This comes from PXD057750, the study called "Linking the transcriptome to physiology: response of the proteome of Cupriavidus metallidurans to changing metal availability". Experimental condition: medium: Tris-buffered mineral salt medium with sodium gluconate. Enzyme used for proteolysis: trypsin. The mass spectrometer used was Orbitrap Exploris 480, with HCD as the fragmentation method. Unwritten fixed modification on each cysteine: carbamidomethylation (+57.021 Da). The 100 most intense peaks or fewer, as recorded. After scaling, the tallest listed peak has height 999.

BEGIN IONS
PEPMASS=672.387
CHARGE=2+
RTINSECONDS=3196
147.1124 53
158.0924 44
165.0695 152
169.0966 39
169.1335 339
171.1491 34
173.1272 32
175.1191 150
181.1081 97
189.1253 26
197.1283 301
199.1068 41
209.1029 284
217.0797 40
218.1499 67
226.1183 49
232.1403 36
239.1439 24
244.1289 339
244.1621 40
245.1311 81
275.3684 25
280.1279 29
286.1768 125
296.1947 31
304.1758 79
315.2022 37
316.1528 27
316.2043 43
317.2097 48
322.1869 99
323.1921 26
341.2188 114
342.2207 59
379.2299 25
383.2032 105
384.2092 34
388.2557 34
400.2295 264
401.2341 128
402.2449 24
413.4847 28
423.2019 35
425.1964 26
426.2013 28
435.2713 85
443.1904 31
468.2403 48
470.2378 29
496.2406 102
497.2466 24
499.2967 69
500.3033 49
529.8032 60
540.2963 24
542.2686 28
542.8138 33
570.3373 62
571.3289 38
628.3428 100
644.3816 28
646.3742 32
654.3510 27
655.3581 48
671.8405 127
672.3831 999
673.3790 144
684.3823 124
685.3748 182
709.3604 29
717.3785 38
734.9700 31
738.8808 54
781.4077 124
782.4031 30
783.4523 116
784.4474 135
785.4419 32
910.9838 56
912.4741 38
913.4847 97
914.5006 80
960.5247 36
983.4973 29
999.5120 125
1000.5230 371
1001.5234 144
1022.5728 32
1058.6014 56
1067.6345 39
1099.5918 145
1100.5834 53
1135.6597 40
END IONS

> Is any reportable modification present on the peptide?
No reportable modification.

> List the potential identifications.
HAILKPPTEAPVA 99%

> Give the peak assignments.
[(181.11, "a2"), (189.13, "y2"), (209.10, "b2"), (286.18, "y3"), (304.18, "b3-H2O"), (322.19, "b3"), (323.19, "b3 isotope"), (435.27, "b4"), (468.24, "y5-H2O"), (529.80, "b10++"), (672.38, "precursor++"), (781.41, "y8"), (1058.60, "b10"), (1135.66, "y11")]
Likely also present: SGVVSEVNAVPGAR (2+, m/z 671.36): y1 175.12, b3 244.13, y4 400.23, y5 499.30, y6 570.34, y7 684.38